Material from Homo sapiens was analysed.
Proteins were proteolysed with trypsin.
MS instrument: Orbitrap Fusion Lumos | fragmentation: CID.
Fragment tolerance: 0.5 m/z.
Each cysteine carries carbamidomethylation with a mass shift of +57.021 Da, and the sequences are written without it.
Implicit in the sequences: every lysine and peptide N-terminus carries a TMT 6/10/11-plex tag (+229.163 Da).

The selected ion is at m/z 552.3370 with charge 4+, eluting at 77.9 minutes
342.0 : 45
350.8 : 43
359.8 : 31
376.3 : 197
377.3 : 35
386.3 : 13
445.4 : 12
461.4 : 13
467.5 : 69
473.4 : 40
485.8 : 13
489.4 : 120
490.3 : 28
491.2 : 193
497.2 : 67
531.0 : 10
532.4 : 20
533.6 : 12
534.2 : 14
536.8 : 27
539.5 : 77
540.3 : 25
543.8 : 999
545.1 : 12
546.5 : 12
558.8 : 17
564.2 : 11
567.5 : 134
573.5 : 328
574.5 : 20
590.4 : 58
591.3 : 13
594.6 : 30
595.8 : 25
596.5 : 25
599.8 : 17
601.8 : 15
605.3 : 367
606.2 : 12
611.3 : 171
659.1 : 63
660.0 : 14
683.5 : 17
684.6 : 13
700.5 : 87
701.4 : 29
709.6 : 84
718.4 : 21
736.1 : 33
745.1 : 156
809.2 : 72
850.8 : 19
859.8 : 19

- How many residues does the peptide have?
  Length: 14 residues.

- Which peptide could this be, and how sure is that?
  KITESVAETAQTIK
Reliability: 0.99

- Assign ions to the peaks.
  y1 376.3 | y2 489.4 | y3 590.4 | y4 718.4 | y4²⁺ 359.8 | b7²⁺ 594.6 | b8²⁺ 659.1 | b9²⁺ 709.6 | b11²⁺ 809.2 | b2 or y4-H2O 700.5 | b10²⁺ or y12-H2O²⁺ 745.1 | y1 M+1 377.3 | y2 M+1 490.3 | y3 M+1 591.3

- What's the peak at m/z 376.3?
  Ion y1 is the peak at m/z 376.3: the last residue (K), charge 1+.